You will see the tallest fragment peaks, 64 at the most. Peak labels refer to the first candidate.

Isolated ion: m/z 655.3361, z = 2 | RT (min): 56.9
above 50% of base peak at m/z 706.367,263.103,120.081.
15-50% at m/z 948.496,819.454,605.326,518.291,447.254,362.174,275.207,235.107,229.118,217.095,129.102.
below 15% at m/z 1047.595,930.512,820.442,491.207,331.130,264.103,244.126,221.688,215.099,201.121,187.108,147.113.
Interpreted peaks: y1 at 147.113, y2 at 275.207, y4 at 447.254, y5 at 518.291, y6 at 605.326, y7 at 706.367, y8 at 819.454, y9 at 948.496, b2 at 263.103, b3 at 362.174, b4 at 491.207, y1-H2O at 129.102, a2 at 235.107, VE-CO internal at 201.121, VE internal at 229.118, imm(F) at 120.081
Candidate: FDVELTSAGDKK
Chance of being right: 99%
Modified residues: none
Molecular formula: C57H92N14O21
Calculated monoisotopic mass: 1308.6561 Da
Error: +1.1 ppm
Explained intensity: 82%
Bond coverage: 9 of 11
Protein match: Large ribosomal subunit protein bL12 (rplL, Q04JZ4)
Specificity: one end was not made by the enzyme

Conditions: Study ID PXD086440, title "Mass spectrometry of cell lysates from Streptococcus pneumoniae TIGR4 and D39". Species in the dataset: Streptococcus pneumoniae TIGR4 and Streptococcus pneumoniae D39. Digestion: trypsin. Instrument: Q Exactive HF, HCD.